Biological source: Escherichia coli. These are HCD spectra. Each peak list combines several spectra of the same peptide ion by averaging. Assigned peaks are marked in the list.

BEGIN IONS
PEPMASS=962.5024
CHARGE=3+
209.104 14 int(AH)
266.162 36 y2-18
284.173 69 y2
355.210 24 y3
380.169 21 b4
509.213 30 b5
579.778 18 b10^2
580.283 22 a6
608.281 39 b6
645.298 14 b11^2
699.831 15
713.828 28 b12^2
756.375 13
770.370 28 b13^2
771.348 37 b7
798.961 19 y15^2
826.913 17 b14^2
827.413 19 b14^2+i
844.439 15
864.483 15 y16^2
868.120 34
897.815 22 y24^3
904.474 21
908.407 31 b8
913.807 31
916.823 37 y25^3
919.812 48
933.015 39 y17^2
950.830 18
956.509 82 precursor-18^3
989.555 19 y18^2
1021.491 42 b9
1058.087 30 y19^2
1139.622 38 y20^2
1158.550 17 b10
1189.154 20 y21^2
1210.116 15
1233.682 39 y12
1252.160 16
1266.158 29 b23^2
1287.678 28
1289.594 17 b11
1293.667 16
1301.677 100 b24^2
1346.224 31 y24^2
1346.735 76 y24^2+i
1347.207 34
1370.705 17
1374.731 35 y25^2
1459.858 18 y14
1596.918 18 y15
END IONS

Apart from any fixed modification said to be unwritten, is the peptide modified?
The answer is no.

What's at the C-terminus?
Lysine, i.e. K.

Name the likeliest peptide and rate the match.
HGGQEVYHIHMHLLGGRPLGPMLAHK [99%]